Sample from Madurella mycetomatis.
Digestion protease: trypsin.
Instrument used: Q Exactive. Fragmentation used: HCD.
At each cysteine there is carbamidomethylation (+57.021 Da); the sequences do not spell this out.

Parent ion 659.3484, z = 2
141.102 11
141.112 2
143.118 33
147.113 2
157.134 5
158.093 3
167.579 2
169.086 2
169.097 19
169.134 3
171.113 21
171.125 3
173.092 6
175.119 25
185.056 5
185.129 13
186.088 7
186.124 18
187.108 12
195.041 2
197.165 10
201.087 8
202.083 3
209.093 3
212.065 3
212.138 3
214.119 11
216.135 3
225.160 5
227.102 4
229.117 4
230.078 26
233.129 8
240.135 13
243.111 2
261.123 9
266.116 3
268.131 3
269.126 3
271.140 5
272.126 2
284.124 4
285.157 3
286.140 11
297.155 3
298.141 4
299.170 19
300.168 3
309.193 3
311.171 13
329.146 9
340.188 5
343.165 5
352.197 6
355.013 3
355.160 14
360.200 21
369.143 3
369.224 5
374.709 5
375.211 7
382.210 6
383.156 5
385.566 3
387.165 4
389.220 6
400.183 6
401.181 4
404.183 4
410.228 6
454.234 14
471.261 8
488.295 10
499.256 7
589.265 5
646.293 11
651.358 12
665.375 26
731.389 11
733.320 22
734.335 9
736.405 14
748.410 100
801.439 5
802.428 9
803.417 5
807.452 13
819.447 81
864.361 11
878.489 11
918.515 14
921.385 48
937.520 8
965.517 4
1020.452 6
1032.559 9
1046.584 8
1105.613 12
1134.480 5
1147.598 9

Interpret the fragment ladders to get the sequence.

At charge 2+, a precursor m/z of 659.3484 gives a neutral mass of 1316.682 Da.

y ladder (C-terminus first), start = water + proton (19.018):
y1 175.119: +156.101 = R
y3 360.200: +185.081 = a gap that fits A + N, or G + Q (order open)
y4 488.295: +128.095 = K
y5 651.358: +163.063 = Y
y6 748.410: +97.052 = P
y7 819.447: +71.037 = A
y8 918.515: +99.068 = V
y9 1032.559: +114.044 = N
Going from the last y ion to the whole peptide (MH+): 285.13 = a gap that fits E + R, or V + W (order open)

In the b series, reading runs from the N-terminus and begins at a proton (1.007):
b2 171.113: +170.106 = a gap that fits A + V, or G + L/I (order open)
b3 286.140: +115.027 = D
b4 400.183: +114.043 = N
b5 499.256: +99.073 = V

Putting the steps together: (170.106 Da)DNVAPYK(185.081 Da)R. This is not a full sequence.

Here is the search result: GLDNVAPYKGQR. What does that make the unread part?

Gap 170.106 -> GL (170.106)
Gap 185.081 -> GQ (185.080)
Peptide mass: 1316.684 Da (calculated).

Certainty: very high
Fragment annotation:
mz,ion
141.102,int(AP-CO)
143.118,a2
158.093,y1-NH3
169.097,int(AP)
171.113,b2
175.119,y1
186.088,int(GQ)
186.124,int(KG)
202.083,int(DN-CO)
214.119,int(NV)
229.117,int(LD)
230.078,int(DN)
233.129,int(PY-CO)
261.123,int(PY)
268.131,b3-H2O
285.157,int(NVA)
286.140,b3
329.146,int(DNV)
360.200,y3
374.709,y6++
382.210,int(NVAP)
383.156,b4-NH3
389.220,int(PYK)
400.183,b4
410.228,y7++
488.295,y4
499.256,b5
651.358,y5
731.389,y6-NH3
748.410,y6
802.428,y7-NH3
819.447,y7
918.515,y8
1032.559,y9